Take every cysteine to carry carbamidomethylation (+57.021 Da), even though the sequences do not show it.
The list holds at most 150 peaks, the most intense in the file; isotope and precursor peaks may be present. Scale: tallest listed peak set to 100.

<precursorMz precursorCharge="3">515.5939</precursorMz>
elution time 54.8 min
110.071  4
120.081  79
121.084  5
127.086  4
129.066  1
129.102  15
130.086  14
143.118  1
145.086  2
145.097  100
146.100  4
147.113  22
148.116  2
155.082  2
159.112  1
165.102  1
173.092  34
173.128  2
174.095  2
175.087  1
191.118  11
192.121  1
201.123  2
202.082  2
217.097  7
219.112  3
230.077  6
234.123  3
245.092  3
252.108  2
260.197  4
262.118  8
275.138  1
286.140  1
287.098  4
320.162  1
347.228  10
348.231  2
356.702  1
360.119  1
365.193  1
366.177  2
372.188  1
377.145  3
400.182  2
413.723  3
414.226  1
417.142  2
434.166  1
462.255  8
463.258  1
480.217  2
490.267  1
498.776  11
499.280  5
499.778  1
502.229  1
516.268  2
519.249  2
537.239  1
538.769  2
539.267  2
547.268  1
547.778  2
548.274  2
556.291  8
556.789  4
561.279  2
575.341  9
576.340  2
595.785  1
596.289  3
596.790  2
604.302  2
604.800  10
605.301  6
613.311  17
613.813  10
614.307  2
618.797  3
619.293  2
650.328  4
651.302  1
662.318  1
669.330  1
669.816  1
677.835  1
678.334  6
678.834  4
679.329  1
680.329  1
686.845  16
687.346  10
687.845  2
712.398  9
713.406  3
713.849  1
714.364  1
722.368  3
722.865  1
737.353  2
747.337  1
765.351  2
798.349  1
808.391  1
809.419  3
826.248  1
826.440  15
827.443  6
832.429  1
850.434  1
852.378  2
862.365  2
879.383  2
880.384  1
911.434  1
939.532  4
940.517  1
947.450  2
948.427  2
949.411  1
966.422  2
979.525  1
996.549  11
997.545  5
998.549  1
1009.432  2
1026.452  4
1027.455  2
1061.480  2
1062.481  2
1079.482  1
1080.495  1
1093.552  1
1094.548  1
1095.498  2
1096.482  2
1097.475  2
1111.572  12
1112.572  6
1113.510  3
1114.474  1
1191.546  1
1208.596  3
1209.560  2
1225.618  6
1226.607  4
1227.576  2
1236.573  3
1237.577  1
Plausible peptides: {"TAFNDGLNHLDSLK": "confident, 99%"}
Mods: none | Mass error: -2.1 ppm | Share of listed intensity explained: 82% | Bond coverage: 13 of 13 | Termini: one end was not made by the enzyme | Order taken from the database: none
Marked peaks:
147.113 → y1
260.197 → y2
347.228 → y3
462.255 → y4
575.341 → y5
712.398 → y6
356.702 → y6^2
826.440 → y7
413.723 → y7^2
939.532 → y8
996.549 → y9
498.776 → y9^2
1111.572 → y10
556.291 → y10^2
1225.618 → y11
613.311 → y11^2
686.845 → y12^2
722.368 → y13^2
173.092 → b2
320.162 → b3
129.102 → y1-18
130.086 → y1-17
809.419 → y7-17
979.525 → y9-17
490.267 → y9-17^2
1093.552 → y10-18
1094.548 → y10-17
547.778 → y10-17^2
1208.596 → y11-17
604.302 → y11-18^2
604.800 → y11-17^2
677.835 → y12-18^2
678.334 → y12-17^2
713.849 → y13-17^2
155.082 → b2-18
145.097 → a2
173.128 → internal-SL-28
191.118 → internal-AF-28
201.123 → internal-SL
202.082 → internal-ND-28
219.112 → internal-AF
230.077 → internal-ND
234.123 → internal-FN-28
252.108 → internal-NH
262.118 → internal-FN
286.140 → internal-DGL
287.098 → internal-NDG
365.193 → internal-LNH
366.177 → internal-HLD
377.145 → internal-FND
400.182 → internal-NDGL
434.166 → internal-FNDG
480.217 → internal-NHLD
110.071 → immonium H
120.081 → immonium F
121.084 → immonium F 13C
146.100 → a2 13C
148.116 → y1 13C
174.095 → b2 13C
192.121 → internal-AF-28 13C
348.231 → y3 13C
414.226 → y7^2 13C
463.258 → y4 13C
499.280 → y9^2 13C
499.778 → y9^2 13C2
548.274 → y10-17^2 13C
556.789 → y10^2 13C
576.340 → y5 13C
605.301 → y11-17^2 13C
613.813 → y11^2 13C
678.834 → y12-17^2 13C
687.346 → y12^2 13C
687.845 → y12^2 13C2
713.406 → y6 13C
722.865 → y13^2 13C
827.443 → y7 13C
997.545 → y9 13C
998.549 → y9 13C2
1112.572 → y10 13C

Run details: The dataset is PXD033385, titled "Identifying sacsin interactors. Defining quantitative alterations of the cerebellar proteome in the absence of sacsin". The study's record names Homo sapiens and Mus musculus. Recorded for this sample: strain: C57BL/6; material: cerebellum; genotype: wild type; extract: whole tissue lysate (8 M urea); method: Orbitrap Exploris 480. Protease for the digest: trypsin. Dissociation method: HCD.